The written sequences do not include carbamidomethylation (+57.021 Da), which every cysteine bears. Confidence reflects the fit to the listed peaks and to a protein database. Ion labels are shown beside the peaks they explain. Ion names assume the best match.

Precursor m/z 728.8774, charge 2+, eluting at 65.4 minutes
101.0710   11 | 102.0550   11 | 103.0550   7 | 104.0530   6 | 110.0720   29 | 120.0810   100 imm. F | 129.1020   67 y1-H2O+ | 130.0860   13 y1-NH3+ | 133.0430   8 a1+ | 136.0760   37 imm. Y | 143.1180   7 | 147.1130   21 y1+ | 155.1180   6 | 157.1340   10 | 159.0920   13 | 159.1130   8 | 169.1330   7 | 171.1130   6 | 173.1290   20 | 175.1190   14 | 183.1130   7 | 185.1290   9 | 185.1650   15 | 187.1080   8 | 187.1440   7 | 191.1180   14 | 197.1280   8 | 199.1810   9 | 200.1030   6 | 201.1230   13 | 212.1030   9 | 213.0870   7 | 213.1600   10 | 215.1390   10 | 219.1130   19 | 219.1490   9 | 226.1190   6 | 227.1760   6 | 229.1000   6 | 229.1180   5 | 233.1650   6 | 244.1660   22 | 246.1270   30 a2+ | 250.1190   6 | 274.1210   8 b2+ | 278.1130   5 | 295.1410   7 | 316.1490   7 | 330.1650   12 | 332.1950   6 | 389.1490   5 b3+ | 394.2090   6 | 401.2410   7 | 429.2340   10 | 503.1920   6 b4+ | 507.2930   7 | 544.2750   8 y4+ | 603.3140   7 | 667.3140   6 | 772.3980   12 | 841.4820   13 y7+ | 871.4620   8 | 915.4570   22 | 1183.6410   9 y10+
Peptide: CLDNILALSFYK
Match probability: 0.80

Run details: Digested with trypsin. Tandem mass spectra were obtained on Q Exactive HF-X.